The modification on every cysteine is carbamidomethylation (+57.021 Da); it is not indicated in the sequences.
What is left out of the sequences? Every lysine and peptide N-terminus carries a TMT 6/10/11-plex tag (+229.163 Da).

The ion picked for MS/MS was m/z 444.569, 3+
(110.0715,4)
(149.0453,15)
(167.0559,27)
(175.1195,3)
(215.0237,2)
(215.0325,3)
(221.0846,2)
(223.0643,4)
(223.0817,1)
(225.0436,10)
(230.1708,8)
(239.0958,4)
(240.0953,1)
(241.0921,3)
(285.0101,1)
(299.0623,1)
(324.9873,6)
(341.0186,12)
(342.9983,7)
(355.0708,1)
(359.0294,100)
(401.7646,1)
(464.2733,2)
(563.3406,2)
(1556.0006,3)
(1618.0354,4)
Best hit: FSVAEHQER, probability 0.90
Elemental formula: C55[13C]4H91N16[15N]O18
Theoretical neutral mass: 1330.6833 Da
Share of listed intensity explained: 8%
Backbone bonds with an ion: 3 of 8
Precursor neutral mass: 1330.685 Da
Assigned peaks: H immonium 110.0715, y1 175.1195, tag ion 230.1708, b2 464.2733, b3 563.3406

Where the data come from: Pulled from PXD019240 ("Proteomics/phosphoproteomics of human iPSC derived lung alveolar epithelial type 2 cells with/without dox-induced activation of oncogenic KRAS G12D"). The analysed material came from Homo sapiens. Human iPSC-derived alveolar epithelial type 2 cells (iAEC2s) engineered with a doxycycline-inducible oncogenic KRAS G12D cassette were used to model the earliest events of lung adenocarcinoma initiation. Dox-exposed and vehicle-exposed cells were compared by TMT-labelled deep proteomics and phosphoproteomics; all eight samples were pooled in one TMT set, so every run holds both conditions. Recorded for this sample: strain: iPSC line with NKX2-1 GFP and SFTPC tdTomato reporters; material: iPSC-derived alveolar epithelial type 2 cells; genotype: doxycycline-inducible KRAS G12D in AAVS1; extract: whole proteome; tmt mix: doxycycline vs vehicle. Proteins were proteolysed with trypsin. Tandem mass spectra were obtained on Q Exactive HF-X. The peak lists were processed by MaxQuant, which moves fragments of known charge to their 1+ m/z.